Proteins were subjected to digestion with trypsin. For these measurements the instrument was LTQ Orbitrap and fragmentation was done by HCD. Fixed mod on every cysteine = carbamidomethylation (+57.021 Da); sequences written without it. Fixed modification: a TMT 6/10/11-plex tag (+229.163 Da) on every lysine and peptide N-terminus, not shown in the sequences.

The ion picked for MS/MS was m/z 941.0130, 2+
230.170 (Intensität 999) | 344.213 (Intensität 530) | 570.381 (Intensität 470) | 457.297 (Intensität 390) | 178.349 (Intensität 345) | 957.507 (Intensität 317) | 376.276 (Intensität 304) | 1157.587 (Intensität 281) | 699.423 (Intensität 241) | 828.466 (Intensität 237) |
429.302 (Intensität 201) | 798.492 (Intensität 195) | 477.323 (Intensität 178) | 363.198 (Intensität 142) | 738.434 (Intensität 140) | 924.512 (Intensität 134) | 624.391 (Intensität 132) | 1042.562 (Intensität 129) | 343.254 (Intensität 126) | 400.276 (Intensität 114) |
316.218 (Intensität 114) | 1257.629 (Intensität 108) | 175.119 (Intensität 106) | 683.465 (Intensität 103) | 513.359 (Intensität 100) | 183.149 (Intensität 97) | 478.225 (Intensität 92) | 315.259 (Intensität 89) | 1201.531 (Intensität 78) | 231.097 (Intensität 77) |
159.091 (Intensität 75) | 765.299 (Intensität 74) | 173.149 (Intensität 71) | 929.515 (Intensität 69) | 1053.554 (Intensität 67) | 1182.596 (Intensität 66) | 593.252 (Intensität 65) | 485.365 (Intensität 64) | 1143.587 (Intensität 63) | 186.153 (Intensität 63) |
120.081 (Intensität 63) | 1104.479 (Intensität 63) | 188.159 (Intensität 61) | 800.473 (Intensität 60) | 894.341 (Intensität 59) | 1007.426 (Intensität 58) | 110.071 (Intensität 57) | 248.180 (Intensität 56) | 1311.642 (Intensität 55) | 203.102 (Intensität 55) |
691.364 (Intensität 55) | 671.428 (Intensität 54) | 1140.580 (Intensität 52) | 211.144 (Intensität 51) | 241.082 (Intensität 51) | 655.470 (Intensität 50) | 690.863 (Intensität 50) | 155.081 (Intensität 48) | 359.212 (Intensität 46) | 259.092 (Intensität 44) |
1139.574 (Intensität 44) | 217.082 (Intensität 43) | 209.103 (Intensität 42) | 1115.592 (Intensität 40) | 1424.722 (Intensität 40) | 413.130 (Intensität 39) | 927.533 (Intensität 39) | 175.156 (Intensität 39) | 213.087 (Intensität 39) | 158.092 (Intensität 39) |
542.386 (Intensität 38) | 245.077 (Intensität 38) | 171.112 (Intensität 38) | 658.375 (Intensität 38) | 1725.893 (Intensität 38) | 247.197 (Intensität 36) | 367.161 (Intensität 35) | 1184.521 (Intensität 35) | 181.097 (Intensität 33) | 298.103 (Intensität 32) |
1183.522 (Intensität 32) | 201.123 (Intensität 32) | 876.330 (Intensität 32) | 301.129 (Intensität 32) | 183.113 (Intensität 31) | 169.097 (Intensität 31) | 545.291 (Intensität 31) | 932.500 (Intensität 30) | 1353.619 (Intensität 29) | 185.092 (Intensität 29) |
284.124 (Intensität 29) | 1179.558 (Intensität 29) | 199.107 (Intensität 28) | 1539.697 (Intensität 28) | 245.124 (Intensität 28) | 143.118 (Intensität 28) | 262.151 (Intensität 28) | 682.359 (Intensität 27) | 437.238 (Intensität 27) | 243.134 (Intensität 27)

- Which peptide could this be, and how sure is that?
  NLLEEEWNFTK, firm

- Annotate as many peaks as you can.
  y1	376.28
y2	477.32
y3	624.39
y4	738.43
y5	924.51
y6	1053.55
y7	1182.60
y8	1311.64
y9	1424.72
b1	344.21
b2	457.30
b3	570.38
b4	699.42
b5	828.47
b6	957.51
b7	1143.59
b8	1257.63
a1	316.22
a2	429.30
a3	542.39
a4	671.43
a5	800.47
a6	929.52
a7	1115.59
precursor-NH3++	932.50
int EE-CO	231.10
int EE-H2O	241.08
int LE	243.13
int EE	259.09
int WN	301.13
imm F	120.08
imm W	159.09
cleaved tag	230.17